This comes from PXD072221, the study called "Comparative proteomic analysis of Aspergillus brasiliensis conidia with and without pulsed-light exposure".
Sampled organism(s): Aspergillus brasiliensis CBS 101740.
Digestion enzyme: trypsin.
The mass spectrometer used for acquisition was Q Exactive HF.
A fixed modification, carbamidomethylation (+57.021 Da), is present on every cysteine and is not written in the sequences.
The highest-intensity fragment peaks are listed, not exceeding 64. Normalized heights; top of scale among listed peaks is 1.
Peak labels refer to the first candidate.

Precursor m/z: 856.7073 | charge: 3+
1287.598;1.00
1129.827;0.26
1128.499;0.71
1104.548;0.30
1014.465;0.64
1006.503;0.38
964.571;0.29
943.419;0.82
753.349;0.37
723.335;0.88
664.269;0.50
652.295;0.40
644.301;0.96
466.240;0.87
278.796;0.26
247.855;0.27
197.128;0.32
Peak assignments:
y4: 466.240
y6 +AD: 652.295
y7 +A: 723.335
y9 +GY: 943.419
y10 +A: 1014.465
y11 +N: 1128.499
b6: 753.349
b11^2+: 664.269
First choice: CGLHWVGNCNELNAGYAADGYAR (0.90)
Modifications: only the fixed ones; Molecular formula: C109H158N34O35S2; Calculated mass: 2567.1070 Da; Mass error: -2.7 ppm; Intensity explained: 56%; Bond coverage: 8 of 22; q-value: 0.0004; Source protein: Pyruvate decarboxylase (ASPBRDRAFT_116396, A0A1L9UWP5); Location: 50-72; Species: Aspergillus brasiliensis; Neutral mass: 2567.100 Da; Residues the ladder does not order: C1-V6, G7-E11, G15-Y16, A18-D19, G20-R23